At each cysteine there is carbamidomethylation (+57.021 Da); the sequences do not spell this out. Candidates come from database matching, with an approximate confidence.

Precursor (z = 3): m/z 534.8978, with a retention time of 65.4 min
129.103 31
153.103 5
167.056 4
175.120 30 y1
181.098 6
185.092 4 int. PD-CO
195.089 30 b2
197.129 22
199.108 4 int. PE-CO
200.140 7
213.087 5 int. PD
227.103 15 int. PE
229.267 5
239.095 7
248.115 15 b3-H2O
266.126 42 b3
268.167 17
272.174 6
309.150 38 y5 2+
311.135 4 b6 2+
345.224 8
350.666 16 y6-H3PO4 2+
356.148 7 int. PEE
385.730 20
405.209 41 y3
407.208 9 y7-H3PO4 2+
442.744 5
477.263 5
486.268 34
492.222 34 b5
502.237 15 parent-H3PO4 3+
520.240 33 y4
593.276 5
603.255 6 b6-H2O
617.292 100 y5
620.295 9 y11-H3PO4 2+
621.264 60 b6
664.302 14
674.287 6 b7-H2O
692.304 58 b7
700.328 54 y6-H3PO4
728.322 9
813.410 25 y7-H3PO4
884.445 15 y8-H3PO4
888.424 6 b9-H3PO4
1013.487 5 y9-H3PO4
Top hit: HGAPEEALT[+79.9663]PDTER (99%)
Mods: phosphorylation on T9
Formula: C63H100N19O28P
Calculated mass: 1601.6723 Da
Precursor error: -0.4 ppm
Matched intensity: 77%
Organism: Caenorhabditis elegans
Precursor neutral mass: 1601.672 Da

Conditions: The specimen is from Caenorhabditis elegans. Sample conditions: material: whole animals, neuronal proteins labelled by TurboID; genotype: pan-neuronal pkc-1(A160E) gain of function; pan-neuronal TurboID; time: young adult; extract: streptavidin-enriched proteins, phosphopeptides. Protease for the digest: trypsin. Setup: Q Exactive HF, HCD.